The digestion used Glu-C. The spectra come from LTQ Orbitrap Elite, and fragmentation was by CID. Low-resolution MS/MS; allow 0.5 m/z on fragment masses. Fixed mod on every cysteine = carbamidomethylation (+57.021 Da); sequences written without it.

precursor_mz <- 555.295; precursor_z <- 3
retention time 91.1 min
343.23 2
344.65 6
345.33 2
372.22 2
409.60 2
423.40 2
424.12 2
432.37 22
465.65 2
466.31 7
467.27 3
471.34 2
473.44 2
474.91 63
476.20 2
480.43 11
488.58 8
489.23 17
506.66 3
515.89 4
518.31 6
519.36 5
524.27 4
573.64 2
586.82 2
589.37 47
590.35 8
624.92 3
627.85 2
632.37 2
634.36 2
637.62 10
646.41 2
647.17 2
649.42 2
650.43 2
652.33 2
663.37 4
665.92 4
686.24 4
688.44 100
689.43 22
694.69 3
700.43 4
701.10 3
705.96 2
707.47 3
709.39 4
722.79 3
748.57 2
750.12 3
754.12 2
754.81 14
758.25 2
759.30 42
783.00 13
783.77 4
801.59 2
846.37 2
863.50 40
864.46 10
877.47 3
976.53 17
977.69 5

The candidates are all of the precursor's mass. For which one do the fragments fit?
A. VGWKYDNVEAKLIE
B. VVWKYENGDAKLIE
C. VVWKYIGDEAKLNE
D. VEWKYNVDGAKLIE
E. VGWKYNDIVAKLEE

(E)

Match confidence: secure, 99%
Fragment assignments:
ion	m/z
y(4)	518.31
y(5)	589.37
y(6)	688.44
y(9)++	515.89
y(12)++	754.81
y(13)++	783.00
b(3)	343.23
b(4)	471.34
b(5)	634.36
b(7)	863.50
b(7)++	432.37
b(8)	976.53
b(8)++	489.23
b(13)++	759.30
y(5) 13C	590.35
y(6) 13C	689.43
b(7) 13C	864.46
b(8) 13C	977.69